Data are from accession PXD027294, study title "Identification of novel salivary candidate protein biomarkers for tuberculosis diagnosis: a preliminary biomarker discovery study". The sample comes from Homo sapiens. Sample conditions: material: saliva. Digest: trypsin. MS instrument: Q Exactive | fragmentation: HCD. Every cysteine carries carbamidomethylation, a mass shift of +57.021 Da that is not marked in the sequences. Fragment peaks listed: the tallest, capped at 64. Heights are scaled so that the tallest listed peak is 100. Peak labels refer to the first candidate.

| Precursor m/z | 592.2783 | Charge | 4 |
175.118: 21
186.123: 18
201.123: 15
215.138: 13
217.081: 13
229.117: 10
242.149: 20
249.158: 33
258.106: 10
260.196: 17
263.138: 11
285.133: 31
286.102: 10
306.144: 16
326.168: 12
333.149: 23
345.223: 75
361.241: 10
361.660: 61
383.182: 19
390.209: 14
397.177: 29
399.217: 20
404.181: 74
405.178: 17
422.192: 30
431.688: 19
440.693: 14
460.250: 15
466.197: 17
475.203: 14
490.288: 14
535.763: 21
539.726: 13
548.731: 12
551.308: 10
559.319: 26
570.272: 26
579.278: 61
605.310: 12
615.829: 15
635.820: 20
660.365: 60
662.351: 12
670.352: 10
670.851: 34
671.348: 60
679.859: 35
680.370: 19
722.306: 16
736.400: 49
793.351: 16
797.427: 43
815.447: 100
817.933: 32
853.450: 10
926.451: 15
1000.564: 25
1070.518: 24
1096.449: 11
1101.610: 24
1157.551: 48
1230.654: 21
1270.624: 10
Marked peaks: y1 (175.118); y3 (345.223); y4 (460.250); y5 (559.319); y6 (660.365); y7 (797.427); y7(2+) (399.217); y10 (1070.518); y10(2+) (535.763); y11 (1157.551); y11(2+) (579.278); y12 (1270.624); y12(2+) (635.820); b2 (285.133); b3 (422.192); b5(2+) (333.149); b6 (722.306); b6(2+) (361.660); b7 (793.351); b7(2+) (397.177); b8(2+) (440.693); b10 (1096.449); b10(2+) (548.731); y7-H2O(2+) (390.209); y11-H2O(2+) (570.272); b3-H2O (404.181); b8-H2O(2+) (431.688); b9-H2O(2+) (475.203); b10-H2O(2+) (539.726); internal IS (201.123); internal SE (217.081)
Potential peptides:
1. HFHWGGASSEISGSEHTVDGIR (very strong)
Mass error: +0.2 ppm
From protein: Carbonic anhydrase 6 (CA6, P23280)
Location: 111-132
Observed mass: 2365.084 Da
Peptide ends: one end was not made by the enzyme
Order not shown by the fragments: H1-F2, W4-G5, S9-E10, G13-E15, G20-I21